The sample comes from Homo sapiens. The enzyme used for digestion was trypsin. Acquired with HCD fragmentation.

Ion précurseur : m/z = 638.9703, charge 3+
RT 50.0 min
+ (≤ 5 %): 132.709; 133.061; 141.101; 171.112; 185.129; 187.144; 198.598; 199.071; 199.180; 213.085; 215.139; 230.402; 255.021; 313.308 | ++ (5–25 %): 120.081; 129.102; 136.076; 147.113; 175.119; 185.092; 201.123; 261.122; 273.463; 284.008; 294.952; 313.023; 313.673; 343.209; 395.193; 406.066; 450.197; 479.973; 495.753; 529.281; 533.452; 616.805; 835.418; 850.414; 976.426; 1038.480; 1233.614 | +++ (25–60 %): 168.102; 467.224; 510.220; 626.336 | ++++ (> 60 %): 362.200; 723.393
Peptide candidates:
1) [Acetyl]-SSPGPSQPPAEDPPWPAR - 90%
Formula: C85H123N23O28 | Calculated monoisotopic mass: 1913.8908 Da | Mass error: -0.9 ppm | Matched intensity: 58% | Backbone bonds with an ion: 7 of 17 | Protein's organism: Homo sapiens
Fragment assignments:
- y1, 175.119
- internal SP, 185.092
- b2-H2O, 199.071
- internal DP, 213.085
- y5(2+), 313.673
- y3, 343.209
- y6(2+), 362.200
- internal PPAE, 395.193
- b5-H2O, 450.197
- internal PGPSQ, 467.224
- internal PPAED, 510.220
- y4, 529.281
- y11(2+), 616.805
- y5, 626.336
- y6, 723.393
- y9, 1038.480